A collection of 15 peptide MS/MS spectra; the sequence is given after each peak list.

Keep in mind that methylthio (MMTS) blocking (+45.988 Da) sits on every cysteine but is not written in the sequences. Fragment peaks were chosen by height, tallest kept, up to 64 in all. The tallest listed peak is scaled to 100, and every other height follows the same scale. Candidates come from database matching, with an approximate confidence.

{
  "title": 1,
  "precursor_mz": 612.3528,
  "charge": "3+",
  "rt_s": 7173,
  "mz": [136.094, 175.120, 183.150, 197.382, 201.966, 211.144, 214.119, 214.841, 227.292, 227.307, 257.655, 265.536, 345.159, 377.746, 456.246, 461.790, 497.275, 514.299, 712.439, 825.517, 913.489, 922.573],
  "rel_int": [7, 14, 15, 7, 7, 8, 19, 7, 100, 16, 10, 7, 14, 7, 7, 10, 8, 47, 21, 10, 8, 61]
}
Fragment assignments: 175.120 -> y1, 183.150 -> internal LP-CO, 211.144 -> internal LP, 214.119 -> b2, 257.655 -> y4^2, 345.159 -> b3, 456.246 -> internal ILDN, 461.790 -> y8^2, 497.275 -> y4-NH3, 514.299 -> y4, 712.439 -> y6, 825.517 -> y7, 913.489 -> b8, 922.573 -> y8
Sequence: VNMILDNLPLVVPIER
Chance of being right: 90%
Molecular formula: C83H143N21O23S; Precursor mass error: -1.1 ppm; Neutral mass: 1834.037 Da; Order not fixed by the main ion series: V1-N2, I4-L8, P13-E15

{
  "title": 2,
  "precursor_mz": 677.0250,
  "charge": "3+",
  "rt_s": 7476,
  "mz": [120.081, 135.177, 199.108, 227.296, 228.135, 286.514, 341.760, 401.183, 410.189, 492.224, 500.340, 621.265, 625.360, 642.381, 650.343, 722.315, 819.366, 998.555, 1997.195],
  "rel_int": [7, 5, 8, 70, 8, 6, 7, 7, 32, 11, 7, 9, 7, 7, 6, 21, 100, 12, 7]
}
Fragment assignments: 199.108 -> internal PT, 228.135 -> internal LN, 401.183 -> y7-H2O^2, 410.189 -> y7^2, 492.224 -> y4, 621.265 -> y5, 625.360 -> b6-NH3, 642.381 -> b6, 722.315 -> y6, 819.366 -> y7, 998.555 -> b10
Sequence: STLLNLLAGDLVPTEGEMR
Chance of being right: 90%
Molecular formula: C87H149N23O30S; Precursor mass error: -1.5 ppm; Source protein: ABC transporter F family member 4 (ABCF4, Q9M1H3); Neutral mass: 2028.053 Da; Order not fixed by the main ion series: S1-L6, L7-D10, L11-V12, G16-R19

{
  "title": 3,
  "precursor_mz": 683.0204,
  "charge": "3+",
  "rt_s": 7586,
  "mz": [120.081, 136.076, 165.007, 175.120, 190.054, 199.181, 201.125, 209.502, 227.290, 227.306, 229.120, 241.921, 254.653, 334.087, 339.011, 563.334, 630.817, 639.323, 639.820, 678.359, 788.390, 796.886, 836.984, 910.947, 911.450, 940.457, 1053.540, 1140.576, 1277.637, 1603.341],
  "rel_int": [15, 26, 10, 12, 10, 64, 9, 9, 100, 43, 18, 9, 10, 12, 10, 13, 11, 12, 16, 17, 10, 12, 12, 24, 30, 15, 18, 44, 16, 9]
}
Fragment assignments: 120.081 -> Imm-F, 175.120 -> y1, 199.181 -> a2, 201.125 -> internal SL, 229.120 -> internal LD, 563.334 -> y4, 639.323 -> y10^2, 639.820 -> y10^2 isotope, 678.359 -> y5, 796.886 -> y13^2, 910.947 -> y15^2, 911.450 -> y15^2 isotope, 940.457 -> y7, 1053.540 -> y8, 1140.576 -> y9, 1277.637 -> y10
Sequence: LLDLESVHSLFDDFIQR
Chance of being right: 99%
Molecular formula: C93H143N23O29; Precursor mass error: -1.4 ppm; Neutral mass: 2046.039 Da; Order not fixed by the main ion series: D3-L4, E5-V7, F11-D12, F14-Q16

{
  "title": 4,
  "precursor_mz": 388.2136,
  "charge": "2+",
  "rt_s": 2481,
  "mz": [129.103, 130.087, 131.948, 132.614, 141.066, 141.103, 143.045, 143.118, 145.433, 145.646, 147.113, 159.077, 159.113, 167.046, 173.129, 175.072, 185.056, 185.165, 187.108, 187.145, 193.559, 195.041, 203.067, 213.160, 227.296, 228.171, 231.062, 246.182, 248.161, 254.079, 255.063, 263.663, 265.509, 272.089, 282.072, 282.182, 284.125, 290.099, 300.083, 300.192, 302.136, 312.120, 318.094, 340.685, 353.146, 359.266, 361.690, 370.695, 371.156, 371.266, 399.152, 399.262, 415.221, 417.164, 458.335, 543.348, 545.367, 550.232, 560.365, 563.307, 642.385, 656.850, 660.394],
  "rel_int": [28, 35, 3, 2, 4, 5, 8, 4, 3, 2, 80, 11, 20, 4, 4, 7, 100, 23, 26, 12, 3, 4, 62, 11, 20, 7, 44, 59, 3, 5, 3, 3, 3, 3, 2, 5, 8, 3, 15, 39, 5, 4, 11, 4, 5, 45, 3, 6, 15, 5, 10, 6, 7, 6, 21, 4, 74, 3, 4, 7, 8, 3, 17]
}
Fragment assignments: 129.103 -> y1-H2O, 130.087 -> y1-NH3, 147.113 -> y1, 159.113 -> internal SV-CO, 185.165 -> internal VL-CO, 187.108 -> internal SV, 203.067 -> a2, 213.160 -> internal VL, 228.171 -> y2-H2O, 231.062 -> b2, 246.182 -> y2, 282.182 -> internal SVL-H2O, 284.125 -> internal DSV-H2O, 290.099 -> a3, 300.083 -> b3-H2O, 300.192 -> internal SVL, 302.136 -> internal DSV, 318.094 -> b3, 359.266 -> y3, 399.152 -> b4-H2O, 399.262 -> internal SVLV, 415.221 -> internal DSVL, 417.164 -> b4, 458.335 -> y4, 545.367 -> y5, 642.385 -> y6-H2O, 660.394 -> y6
Sequence: DDSVLVK
Chance of being right: 99%
Molecular formula: C33H58N8O13; Precursor mass error: +0.4 ppm; Neutral mass: 774.413 Da; Order not fixed by the main ion series: none

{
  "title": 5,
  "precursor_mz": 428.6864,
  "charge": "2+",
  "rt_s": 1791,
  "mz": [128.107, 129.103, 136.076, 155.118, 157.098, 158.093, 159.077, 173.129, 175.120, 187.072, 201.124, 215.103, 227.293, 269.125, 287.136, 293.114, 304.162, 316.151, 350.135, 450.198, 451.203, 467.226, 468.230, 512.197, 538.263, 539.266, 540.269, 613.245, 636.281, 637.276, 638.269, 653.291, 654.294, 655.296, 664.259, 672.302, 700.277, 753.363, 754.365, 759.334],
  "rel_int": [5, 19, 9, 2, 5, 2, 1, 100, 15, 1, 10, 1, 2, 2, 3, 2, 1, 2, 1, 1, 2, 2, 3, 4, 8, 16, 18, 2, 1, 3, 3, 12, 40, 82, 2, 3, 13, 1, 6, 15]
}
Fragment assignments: 129.103 -> a2, 157.098 -> b2, 158.093 -> y1-NH3, 175.120 -> y1, 512.197 -> y4, 613.245 -> y5, 700.277 -> y6
Sequence: GVSTCSTR
Chance of being right: 90%
Molecular formula: C31H57N11O13S2; Precursor mass error: +0.4 ppm; Neutral mass: 855.358 Da; Order not fixed by the main ion series: G1-V2, C5-T7

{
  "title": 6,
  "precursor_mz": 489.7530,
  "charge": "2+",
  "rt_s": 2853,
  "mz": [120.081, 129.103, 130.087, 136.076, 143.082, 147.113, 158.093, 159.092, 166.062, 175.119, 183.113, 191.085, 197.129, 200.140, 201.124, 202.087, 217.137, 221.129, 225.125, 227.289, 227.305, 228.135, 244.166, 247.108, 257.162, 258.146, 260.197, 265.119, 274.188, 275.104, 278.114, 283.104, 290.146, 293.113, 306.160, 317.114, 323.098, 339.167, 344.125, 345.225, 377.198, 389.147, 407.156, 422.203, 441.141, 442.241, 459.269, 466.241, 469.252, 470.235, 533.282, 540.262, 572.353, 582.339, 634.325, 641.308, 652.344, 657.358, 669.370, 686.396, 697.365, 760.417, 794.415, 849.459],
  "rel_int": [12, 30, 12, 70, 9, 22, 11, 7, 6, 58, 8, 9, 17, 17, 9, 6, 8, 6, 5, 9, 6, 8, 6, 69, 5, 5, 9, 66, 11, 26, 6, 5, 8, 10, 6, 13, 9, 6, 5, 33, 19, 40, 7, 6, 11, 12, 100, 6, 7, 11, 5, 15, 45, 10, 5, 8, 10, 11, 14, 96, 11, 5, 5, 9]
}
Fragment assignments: 136.076 -> Imm-Y, 158.093 -> y1-NH3, 175.119 -> y1, 200.140 -> internal NI-CO, 228.135 -> internal NI, 257.162 -> y2-NH3, 265.119 -> a2, 274.188 -> y2, 275.104 -> b2-H2O, 278.114 -> internal YN, 293.113 -> b2, 345.225 -> y3, 389.147 -> b3-H2O, 407.156 -> b3, 442.241 -> y4-NH3, 459.269 -> y4, 572.353 -> y5, 669.370 -> y6-NH3, 686.396 -> y6, 849.459 -> y7
Sequence: EYNINAVR
Chance of being right: 99%
Molecular formula: C42H67N13O14; Precursor mass error: -1.6 ppm; Neutral mass: 977.491 Da; Order not fixed by the main ion series: none

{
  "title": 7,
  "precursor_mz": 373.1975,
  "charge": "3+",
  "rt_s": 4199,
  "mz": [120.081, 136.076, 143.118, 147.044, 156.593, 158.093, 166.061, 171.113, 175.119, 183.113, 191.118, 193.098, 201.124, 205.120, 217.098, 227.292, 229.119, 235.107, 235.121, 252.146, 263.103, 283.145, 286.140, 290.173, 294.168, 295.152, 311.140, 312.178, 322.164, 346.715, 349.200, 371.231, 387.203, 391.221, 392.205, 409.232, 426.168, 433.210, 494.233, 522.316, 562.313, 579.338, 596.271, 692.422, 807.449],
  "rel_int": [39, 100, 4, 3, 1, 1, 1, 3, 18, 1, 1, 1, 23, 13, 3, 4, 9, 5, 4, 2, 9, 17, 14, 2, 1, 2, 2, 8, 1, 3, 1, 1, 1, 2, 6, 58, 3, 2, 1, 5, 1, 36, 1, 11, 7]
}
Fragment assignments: 120.081 -> Imm-F, 136.076 -> Imm-Y, 143.118 -> internal LG-CO, 156.593 -> y2^2, 158.093 -> y1-NH3, 171.113 -> internal LG, 175.119 -> y1, 201.124 -> internal DL-CO, 205.120 -> y3^2, 229.119 -> internal DL, 235.107 -> internal FD-CO, 235.121 -> internal PH, 263.103 -> internal FD, 283.145 -> a2, 286.140 -> internal DLG, 290.173 -> y5^2, 294.168 -> y2-H2O, 295.152 -> y2-NH3, 311.140 -> b2, 312.178 -> y2, 346.715 -> y6^2, 391.221 -> y3-H2O, 392.205 -> y3-NH3, 409.232 -> y3, 426.168 -> b3, 433.210 -> internal FDLG, 522.316 -> y4, 562.313 -> y5-NH3, 579.338 -> y5, 596.271 -> b5, 692.422 -> y6, 807.449 -> y7
Sequence: YFDLGLPHR
Chance of being right: 99%
Molecular formula: C53H76N14O13; Precursor mass error: -0.9 ppm; Source protein: Cytosolic isocitrate dehydrogenase [NADP] (CICDH, Q9SRZ6); Neutral mass: 1116.571 Da; Order not fixed by the main ion series: Y1-F2

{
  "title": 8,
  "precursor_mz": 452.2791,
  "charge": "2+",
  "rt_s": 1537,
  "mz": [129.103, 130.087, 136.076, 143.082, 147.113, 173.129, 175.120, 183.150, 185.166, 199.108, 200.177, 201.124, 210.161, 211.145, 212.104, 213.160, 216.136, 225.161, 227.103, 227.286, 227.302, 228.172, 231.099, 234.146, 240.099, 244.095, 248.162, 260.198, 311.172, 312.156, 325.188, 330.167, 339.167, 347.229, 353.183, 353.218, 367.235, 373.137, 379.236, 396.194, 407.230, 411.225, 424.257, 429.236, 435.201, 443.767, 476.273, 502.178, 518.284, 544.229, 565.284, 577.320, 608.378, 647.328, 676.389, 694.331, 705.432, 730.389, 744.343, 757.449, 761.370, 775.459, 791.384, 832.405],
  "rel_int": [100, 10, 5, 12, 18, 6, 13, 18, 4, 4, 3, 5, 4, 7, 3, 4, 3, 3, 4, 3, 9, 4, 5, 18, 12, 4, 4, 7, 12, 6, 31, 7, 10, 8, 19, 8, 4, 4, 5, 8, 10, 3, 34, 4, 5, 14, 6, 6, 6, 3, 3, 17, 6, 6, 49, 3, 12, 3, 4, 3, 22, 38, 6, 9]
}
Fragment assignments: 129.103 -> y1-H2O, 130.087 -> y1-NH3, 147.113 -> y1, 200.177 -> a2, 210.161 -> b2-H2O, 211.145 -> b2-NH3, 216.136 -> y2-H2O, 228.172 -> b2, 234.146 -> y2, 312.156 -> internal VTE-H2O, 330.167 -> internal VTE, 347.229 -> y3, 429.236 -> internal VVTE, 443.767 -> precursor-NH3^2, 476.273 -> y4, 577.320 -> y5, 676.389 -> y6, 757.449 -> b7, 775.459 -> y7
Sequence: KVVTELSK
Chance of being right: 99%
Molecular formula: C40H74N10O13; Precursor mass error: -0.0 ppm; Source protein: Chaperone protein ClpB1 (CLPB1, P42730); Neutral mass: 902.544 Da; Order not fixed by the main ion series: none

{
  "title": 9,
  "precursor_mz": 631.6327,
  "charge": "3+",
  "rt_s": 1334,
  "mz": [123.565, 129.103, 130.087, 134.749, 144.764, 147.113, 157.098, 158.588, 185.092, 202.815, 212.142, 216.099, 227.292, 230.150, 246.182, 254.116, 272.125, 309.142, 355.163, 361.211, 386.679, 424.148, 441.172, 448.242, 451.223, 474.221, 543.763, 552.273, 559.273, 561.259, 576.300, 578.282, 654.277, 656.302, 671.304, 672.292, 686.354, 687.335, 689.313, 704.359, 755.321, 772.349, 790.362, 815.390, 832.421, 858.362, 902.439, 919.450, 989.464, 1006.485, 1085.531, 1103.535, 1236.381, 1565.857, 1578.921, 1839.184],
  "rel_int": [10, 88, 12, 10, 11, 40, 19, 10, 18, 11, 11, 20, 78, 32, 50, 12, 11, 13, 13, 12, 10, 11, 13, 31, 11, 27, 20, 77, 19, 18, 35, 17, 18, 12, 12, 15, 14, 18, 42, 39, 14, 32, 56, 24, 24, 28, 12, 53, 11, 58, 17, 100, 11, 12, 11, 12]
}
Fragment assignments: 129.103 -> y1-H2O, 130.087 -> y1-NH3, 147.113 -> y1, 157.098 -> internal PS-CO, 185.092 -> internal PS, 212.142 -> b2-H2O, 216.099 -> internal SQ, 230.150 -> b2, 246.182 -> y2, 272.125 -> b5-H2O^2, 361.211 -> y3, 386.679 -> b7-H2O^2, 448.242 -> y4, 451.223 -> y8-H2O^2, 474.221 -> b4, 543.763 -> y10-NH3^2, 552.273 -> y10^2, 559.273 -> y5-NH3, 561.259 -> b5, 576.300 -> y5, 656.302 -> internal PSSQQQ, 671.304 -> b6-H2O, 672.292 -> b6-NH3, 686.354 -> y6-H2O, 687.335 -> y6-NH3, 689.313 -> b6, 704.359 -> y6, 772.349 -> b7-H2O, 790.362 -> b7, 815.390 -> y7-NH3, 832.421 -> y7, 919.450 -> y8, 989.464 -> y9-NH3, 1006.485 -> y9, 1085.531 -> y10-H2O, 1103.535 -> y10
Sequence: TKEDSQTPSSQQQSDVK
Chance of being right: 99%
Molecular formula: C75H125N23O34; Precursor mass error: +0.2 ppm; Source protein: WD-40 repeat-containing protein MSI4 (MSI4, O22607); Neutral mass: 1891.876 Da; Order not fixed by the main ion series: T1-K2, E3-D4

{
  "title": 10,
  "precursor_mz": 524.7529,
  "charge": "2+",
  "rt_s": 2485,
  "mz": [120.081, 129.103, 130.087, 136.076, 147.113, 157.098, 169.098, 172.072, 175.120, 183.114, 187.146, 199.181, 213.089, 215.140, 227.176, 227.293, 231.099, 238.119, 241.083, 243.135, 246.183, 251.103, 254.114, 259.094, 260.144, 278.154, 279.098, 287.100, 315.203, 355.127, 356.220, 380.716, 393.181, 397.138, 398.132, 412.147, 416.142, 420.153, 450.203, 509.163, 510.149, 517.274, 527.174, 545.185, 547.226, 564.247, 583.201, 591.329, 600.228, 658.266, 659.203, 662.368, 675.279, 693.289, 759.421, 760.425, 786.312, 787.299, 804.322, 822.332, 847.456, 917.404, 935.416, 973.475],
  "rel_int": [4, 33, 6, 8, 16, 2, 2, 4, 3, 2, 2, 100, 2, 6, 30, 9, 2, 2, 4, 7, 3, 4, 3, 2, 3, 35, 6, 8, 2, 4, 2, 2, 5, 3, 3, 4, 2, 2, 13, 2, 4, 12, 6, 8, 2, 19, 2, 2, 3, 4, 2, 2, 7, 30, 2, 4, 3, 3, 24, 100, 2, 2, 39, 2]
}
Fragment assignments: 129.103 -> y1-H2O, 130.087 -> y1-NH3, 147.113 -> y1, 172.072 -> internal NG, 199.181 -> a2, 215.140 -> internal LE-CO, 227.176 -> b2, 231.099 -> internal EE-CO, 241.083 -> internal EE-H2O, 243.135 -> internal LE, 259.094 -> internal EE, 260.144 -> y2-H2O, 278.154 -> y2, 287.100 -> internal NGD, 356.220 -> b3, 393.181 -> y3, 416.142 -> internal ENGD, 450.203 -> y4, 564.247 -> y5, 675.279 -> y6-H2O, 693.289 -> y6, 804.322 -> y7-H2O, 822.332 -> y7, 917.404 -> y8-H2O, 935.416 -> y8
Sequence: LLEENGDMK
Chance of being right: 99%
Molecular formula: C43H73N11O17S; Precursor mass error: +0.6 ppm; Neutral mass: 1047.491 Da; Order not fixed by the main ion series: none

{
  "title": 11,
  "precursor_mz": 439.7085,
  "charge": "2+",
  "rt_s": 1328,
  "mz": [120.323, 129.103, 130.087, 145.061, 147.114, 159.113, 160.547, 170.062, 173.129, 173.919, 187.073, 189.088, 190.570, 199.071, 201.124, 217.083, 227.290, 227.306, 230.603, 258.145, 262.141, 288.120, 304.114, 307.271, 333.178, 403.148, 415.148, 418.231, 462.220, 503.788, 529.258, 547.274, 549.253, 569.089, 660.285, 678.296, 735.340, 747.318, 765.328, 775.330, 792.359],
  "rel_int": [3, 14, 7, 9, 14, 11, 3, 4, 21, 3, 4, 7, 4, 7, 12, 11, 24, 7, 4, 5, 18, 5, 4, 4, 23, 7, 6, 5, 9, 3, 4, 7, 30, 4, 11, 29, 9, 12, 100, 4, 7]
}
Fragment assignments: 129.103 -> y1-H2O, 130.087 -> y1-NH3, 147.114 -> y1, 173.129 -> a2, 187.073 -> internal AD, 189.088 -> internal SE-CO, 199.071 -> internal SE-H2O, 201.124 -> b2, 217.083 -> internal SE, 262.141 -> y2, 288.120 -> internal SEA, 304.114 -> internal SES, 333.178 -> y3, 403.148 -> internal SEAD, 462.220 -> y4, 549.253 -> y5, 660.285 -> y6-H2O, 678.296 -> y6, 747.318 -> y7-H2O, 765.328 -> y7
Sequence: ISESEADK
Chance of being right: 99%
Molecular formula: C35H59N9O17; Precursor mass error: -0.5 ppm; Neutral mass: 877.402 Da; Order not fixed by the main ion series: none

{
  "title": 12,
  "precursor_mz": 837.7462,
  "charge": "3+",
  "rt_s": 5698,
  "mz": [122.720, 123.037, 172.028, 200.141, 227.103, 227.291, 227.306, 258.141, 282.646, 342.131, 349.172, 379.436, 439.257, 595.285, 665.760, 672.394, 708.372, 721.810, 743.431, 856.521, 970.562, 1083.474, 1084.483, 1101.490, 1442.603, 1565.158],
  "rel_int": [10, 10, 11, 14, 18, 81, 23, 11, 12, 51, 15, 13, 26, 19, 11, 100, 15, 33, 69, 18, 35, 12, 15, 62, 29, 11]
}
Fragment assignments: 227.103 -> internal PE, 342.131 -> internal DPE, 349.172 -> y3, 439.257 -> internal PLLD, 595.285 -> b6, 672.394 -> y6, 708.372 -> b7, 721.810 -> b13^2, 743.431 -> y7, 856.521 -> y8, 970.562 -> y9, 1083.474 -> b10-H2O, 1084.483 -> b10-H2O isotope, 1101.490 -> b10, 1442.603 -> b13
Sequence: IGTDAHLYDDPEDVNIAPLLDSK
Chance of being right: 90%
Molecular formula: C110H171N27O40; Precursor mass error: -0.4 ppm; Neutral mass: 2510.217 Da; Order not fixed by the main ion series: I1-H6, Y8-D10, P11-D13, P18-L20, D21-K23

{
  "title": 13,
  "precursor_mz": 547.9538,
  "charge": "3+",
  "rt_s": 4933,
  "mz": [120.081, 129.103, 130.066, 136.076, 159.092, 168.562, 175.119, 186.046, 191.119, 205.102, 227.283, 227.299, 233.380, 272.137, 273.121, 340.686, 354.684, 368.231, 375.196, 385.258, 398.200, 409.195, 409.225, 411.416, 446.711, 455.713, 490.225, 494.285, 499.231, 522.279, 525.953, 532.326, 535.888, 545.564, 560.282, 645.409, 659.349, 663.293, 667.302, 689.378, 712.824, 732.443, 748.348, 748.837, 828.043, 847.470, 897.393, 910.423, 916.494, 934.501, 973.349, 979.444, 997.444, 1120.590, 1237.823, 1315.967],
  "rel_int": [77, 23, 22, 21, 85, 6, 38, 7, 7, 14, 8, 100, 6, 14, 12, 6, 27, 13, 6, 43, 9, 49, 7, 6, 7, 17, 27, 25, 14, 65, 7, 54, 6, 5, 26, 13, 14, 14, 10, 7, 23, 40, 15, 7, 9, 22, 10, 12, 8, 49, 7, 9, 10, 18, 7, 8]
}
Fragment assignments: 120.081 -> Imm-F, 159.092 -> Imm-W, 175.119 -> y1, 205.102 -> b3^2, 272.137 -> b2, 354.684 -> b5^2, 368.231 -> y3-NH3, 385.258 -> y3, 398.200 -> b6^2, 409.195 -> b3, 446.711 -> b7-H2O^2, 455.713 -> b7^2, 490.225 -> b8-H2O^2, 494.285 -> a4, 499.231 -> b8^2, 522.279 -> b4, 532.326 -> y4, 645.409 -> y5, 732.443 -> y6, 847.470 -> y7, 910.423 -> b7, 916.494 -> y8-H2O, 934.501 -> y8, 979.444 -> b8-H2O, 997.444 -> b8, 1120.590 -> y9
Sequence: RDHLWSDSLFPIR
Chance of being right: 99%
Molecular formula: C75H112N22O20; Precursor mass error: -1.7 ppm; Neutral mass: 1640.840 Da; Order not fixed by the main ion series: R1-D2, P11-I12

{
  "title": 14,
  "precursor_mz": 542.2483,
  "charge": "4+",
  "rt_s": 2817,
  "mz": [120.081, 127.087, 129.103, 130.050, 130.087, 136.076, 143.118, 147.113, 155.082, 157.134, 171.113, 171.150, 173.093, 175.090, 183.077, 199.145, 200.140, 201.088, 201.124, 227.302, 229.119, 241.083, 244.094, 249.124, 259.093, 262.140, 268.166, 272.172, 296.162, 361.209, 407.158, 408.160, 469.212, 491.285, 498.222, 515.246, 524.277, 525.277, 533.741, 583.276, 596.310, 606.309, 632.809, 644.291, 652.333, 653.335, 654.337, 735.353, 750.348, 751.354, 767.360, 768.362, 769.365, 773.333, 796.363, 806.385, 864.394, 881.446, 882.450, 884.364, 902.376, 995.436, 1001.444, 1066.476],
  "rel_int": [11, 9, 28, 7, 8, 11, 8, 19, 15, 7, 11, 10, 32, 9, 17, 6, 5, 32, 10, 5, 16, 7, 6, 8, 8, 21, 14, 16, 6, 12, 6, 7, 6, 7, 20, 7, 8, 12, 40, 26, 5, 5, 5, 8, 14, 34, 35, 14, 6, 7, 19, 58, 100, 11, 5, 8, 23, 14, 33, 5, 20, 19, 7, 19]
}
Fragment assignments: 120.081 -> b3-H2O^2, 129.103 -> y1-H2O, 130.087 -> y1-NH3, 147.113 -> y1, 173.093 -> y3-H2O^2, 200.140 -> b2, 249.124 -> b5-H2O^2, 491.285 -> y4, 498.222 -> y8^2, 515.246 -> b5, 533.741 -> y9^2, 583.276 -> y10^2, 606.309 -> y5, 632.809 -> y11^2, 644.291 -> b6, 735.353 -> y6, 773.333 -> b7, 864.394 -> y7, 884.364 -> b8-H2O, 902.376 -> b8, 995.436 -> y8, 1001.444 -> b9, 1066.476 -> y9
Sequence: AKGEEEEEVVAMEEDKSEK
Chance of being right: 99%
Molecular formula: C88H144N22O39S; Precursor mass error: -1.9 ppm; Source protein: Nucleolar protein 56 (At1g56110, A0A178WNA8); Neutral mass: 2164.964 Da; Order not fixed by the main ion series: A1-K2, G3-E5, K16-E18

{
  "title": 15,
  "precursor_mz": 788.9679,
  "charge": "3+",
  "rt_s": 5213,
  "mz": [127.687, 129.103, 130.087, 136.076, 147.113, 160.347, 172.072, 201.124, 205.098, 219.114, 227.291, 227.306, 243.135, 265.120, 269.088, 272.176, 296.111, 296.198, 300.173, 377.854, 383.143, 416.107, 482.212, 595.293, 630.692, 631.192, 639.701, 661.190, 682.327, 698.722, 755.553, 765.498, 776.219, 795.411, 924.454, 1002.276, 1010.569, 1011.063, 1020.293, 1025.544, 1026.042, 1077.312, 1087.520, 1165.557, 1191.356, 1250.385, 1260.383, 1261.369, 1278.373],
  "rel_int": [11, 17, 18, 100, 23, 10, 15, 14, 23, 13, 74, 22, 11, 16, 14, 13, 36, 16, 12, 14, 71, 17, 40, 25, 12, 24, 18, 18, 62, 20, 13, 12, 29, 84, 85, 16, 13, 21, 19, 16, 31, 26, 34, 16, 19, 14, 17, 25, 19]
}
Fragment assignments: 129.103 -> y1-H2O, 130.087 -> y1-NH3, 136.076 -> Imm-Y, 147.113 -> y1, 172.072 -> internal GN, 201.124 -> internal LS, 243.135 -> internal EL, 296.111 -> y2, 383.143 -> y3, 416.107 -> b3, 482.212 -> y4, 595.293 -> y5, 630.692 -> b11-H2O^2, 639.701 -> b11^2, 661.190 -> b5, 682.327 -> y6, 776.219 -> b6, 795.411 -> y7, 924.454 -> y8, 1002.276 -> b8-H2O, 1020.293 -> b8, 1077.312 -> b9, 1087.520 -> y9, 1191.356 -> b10, 1250.385 -> a11, 1260.383 -> b11-H2O, 1261.369 -> b11-NH3, 1278.373 -> b11
Sequence: ECHMNDEDGNSYELSLVSCK
Chance of being right: 99%
Molecular formula: C93H145N25O37S5; Precursor mass error: -0.8 ppm; Neutral mass: 2363.882 Da; Order not fixed by the main ion series: E1-H3, M4-N5, E7-D8

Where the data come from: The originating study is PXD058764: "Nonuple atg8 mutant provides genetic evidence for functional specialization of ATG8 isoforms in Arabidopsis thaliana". The sample is from Arabidopsis thaliana. Peptides were produced with trypsin as the protease. Instrument = Orbitrap Exploris 480; fragmentation = HCD.